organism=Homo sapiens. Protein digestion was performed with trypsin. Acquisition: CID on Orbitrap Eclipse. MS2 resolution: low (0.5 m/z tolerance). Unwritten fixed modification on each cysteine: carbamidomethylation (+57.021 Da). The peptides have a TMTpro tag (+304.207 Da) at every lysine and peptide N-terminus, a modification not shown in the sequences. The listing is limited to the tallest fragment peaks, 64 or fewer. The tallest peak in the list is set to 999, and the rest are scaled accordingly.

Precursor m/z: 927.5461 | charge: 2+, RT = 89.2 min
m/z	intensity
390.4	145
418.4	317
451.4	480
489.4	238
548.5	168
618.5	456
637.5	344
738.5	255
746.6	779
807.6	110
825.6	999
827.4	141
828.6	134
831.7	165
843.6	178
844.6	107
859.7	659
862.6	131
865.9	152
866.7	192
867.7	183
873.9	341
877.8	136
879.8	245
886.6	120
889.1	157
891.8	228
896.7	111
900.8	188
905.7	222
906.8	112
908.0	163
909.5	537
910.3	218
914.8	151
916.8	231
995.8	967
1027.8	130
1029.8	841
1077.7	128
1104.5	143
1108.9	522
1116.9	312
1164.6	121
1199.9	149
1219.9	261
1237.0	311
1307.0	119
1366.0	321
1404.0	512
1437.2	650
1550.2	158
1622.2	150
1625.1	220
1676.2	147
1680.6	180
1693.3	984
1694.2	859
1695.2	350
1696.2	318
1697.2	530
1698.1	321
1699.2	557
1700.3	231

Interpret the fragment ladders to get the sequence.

With a charge of 2+, the precursor at m/z 927.5461 amounts to 1853.078 Da as a neutral molecule.

y ions in order from the C-terminus, measured from water plus a proton (19.018):
y1 451.4: +432.4 = K(+304.21)
y? 637.5: +186.1 = a gap that could be W, or A + D, or E + G, or S + V
y? 738.5: +101.0 = T
y? 825.6: +87.1 = S
y? 995.8: +170.2 = a gap that could be A + V, or G + L/I
y? 1108.9: +113.1 = L/I
y? 1237.0: +128.1 = Q
y? 1366.0: +129.0 = E
y? 1437.2: +71.2 = A
From the last y ion up to MH+: 416.9 = L/I with the terminal +304.21

Starting from a proton (1.007), the b series reads from the N-terminus:
b1 418.4: +417.4 = L/I with the terminal +304.21
b2 489.4: +71.0 = A
b3 618.5: +129.1 = E
b4 746.6: +128.1 = Q
b5 859.7: +113.1 = L/I
b6 916.8: +57.1 = G
b7 1029.8: +113.0 = L/I
b8 1116.9: +87.1 = S
b? 1404.0: +287.1 = a gap that could be M + R, or T + W
MH+ - H2O - last b ion: 432.1 = K(+304.21)

These singly charged ions give only part of the sequence: LAEQLGLST<186.1>K. Mass does not tell L from I, so L stands for either.

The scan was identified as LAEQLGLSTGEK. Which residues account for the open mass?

GE weighs 186.064, for the gap of 186.1.
Whole peptide: calculated 1853.076 Da, measured 1853.078.

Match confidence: confident
Peak labels: 825.6: y5 | 995.8: y7 | 1029.8: b7 | 746.6: b4 | 859.7: b5 | 1437.2: y11 | 1108.9: y8 | 1404.0: b11 | 451.4: y1 | 618.5: b3 | 637.5: y3 | 1366.0: y10 | 418.4: b1 | 1116.9: b8 | 1237.0: y9 | 1219.9: y9-NH3 | 738.5: y4 | 489.4: b2 | 916.8: b6 | 831.7: a5 | 1199.9: b9-H2O | 390.4: a1 | 807.6: y5-H2O